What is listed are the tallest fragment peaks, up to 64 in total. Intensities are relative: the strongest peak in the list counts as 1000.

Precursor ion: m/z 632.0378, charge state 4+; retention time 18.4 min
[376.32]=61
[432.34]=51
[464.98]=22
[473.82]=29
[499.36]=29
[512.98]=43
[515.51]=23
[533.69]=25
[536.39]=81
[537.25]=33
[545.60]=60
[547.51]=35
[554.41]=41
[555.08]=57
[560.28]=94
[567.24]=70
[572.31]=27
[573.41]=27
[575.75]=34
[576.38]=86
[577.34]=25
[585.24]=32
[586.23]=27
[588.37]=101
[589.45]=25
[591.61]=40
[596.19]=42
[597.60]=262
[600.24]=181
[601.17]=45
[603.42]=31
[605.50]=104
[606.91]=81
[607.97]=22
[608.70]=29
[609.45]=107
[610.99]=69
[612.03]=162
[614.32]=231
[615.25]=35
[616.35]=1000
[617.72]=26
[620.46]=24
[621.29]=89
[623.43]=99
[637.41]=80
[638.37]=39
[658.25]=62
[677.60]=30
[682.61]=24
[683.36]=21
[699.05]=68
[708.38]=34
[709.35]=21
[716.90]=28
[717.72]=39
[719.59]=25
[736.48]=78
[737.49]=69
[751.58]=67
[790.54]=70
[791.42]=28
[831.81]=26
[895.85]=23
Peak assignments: y(1) (376.32); y(2) (536.39); y(3) (637.41); y(4) (736.48); y(13)³⁺ (606.91); b(2) (432.34); b(4) (708.38); b(13)³⁺ (597.60); b(9)-H2O²⁺ (609.45); y(2) M+1 (537.25); y(3) M+1 (638.37)
Suggested sequence: [TMT6plex]-SDM[Oxidation]ETHM[Oxidation]AAEHC[Carbamidomethyl]QVTC[Carbamidomethyl]K[TMT6plex]
Certainty: confident
Backbone bonds with an ion: 6 of 16; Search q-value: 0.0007; Neutral mass: 2524.122 Da; Order not fixed by the main ion series: S1-D2, M3-E4, T5-Q13

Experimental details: Species: Homo sapiens. Recorded for this sample: run type: fraction series; strain: Jurkat; material: cells; health: T-cell acute lymphoblastic leukemia cell line; time: 4 hours; tmt channels: vehicle (DMSO) x3, ALV1 1 µM, ALV2 1 µM; fraction: 24. Cleavage enzyme: trypsin. For these measurements the instrument was Orbitrap Fusion Lumos and fragmentation was done by CID. Fragment masses are of low resolution, good to about 0.5 m/z.